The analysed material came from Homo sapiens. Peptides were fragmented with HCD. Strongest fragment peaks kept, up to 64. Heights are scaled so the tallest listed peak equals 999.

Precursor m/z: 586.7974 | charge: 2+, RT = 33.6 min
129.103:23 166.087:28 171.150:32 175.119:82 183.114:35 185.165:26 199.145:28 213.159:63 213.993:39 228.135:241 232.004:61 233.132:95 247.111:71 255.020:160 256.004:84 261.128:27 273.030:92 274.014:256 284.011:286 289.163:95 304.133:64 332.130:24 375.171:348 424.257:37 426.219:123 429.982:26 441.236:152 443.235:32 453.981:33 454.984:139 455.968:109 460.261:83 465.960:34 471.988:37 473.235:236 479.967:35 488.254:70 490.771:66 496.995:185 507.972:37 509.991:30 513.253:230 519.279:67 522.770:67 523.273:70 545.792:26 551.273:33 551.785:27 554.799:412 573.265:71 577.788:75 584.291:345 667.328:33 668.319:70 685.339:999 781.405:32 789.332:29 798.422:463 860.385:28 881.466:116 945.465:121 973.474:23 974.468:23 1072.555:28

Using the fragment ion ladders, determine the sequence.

The precursor ion (m/z 586.7974, charge 2+) has a neutral mass of 1171.580 Da.

y series | from C-terminus | start H2O + H+ (19.018):
y1 175.119: +156.101 = R
y2 289.163: +114.044 = N
y3 426.219: +137.056 = H
y4 513.253: +87.034 = S
y5 584.291: +71.038 = A
y6 685.339: +101.048 = T
y7 798.422: +113.083 = L/I
y8 945.465: +147.043 = M(+15.99)
Delta mass, final y ion to intact peptide (MH+): 227.12 = a gap, perhaps A + R, or L/I + N, or Q + V

b ladder as read from the N-terminus, with a proton (1.007) as the base:
b? 228.135: +227.128 = a gap, perhaps A + R, or L/I + N, or Q + V
b? 375.171: +147.036 = M(+15.99)
b? 488.254: +113.083 = L/I

Together the steps give [227.128]M[Oxidation]LTASHNR, with each open stretch written as its mass. Any L could be I.

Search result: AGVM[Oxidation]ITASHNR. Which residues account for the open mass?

The gap of 227.128 is AGV, calculated 227.127.
The peptide's calculated mass is 1171.577 Da.

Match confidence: very high
Fragment matches:
y1: 175.119
b3: 228.135
int M[Oxidation]I-CO: 233.132
int VM[Oxidation]: 247.111
int M[Oxidation]I: 261.128
y2: 289.163
int GVM[Oxidation]: 304.133
b4: 375.171
b5-CH4SO: 424.257
y3: 426.219
y8-CH4SO++: 441.236
a5: 460.261
y8++: 473.235
b5: 488.254
y9-CH4SO++: 490.771
y4: 513.253
y10-CH4SO++: 519.279
y9++: 522.770
y9++ 13C: 523.273
y10++: 551.273
precursor-CH4SO++: 554.799
precursor-H2O++: 577.788
y5: 584.291
y6-H2O: 667.328
y6-NH3: 668.319
y6: 685.339
y7-NH3: 781.405
y7: 798.422
y8-CH4SO: 881.466
y8: 945.465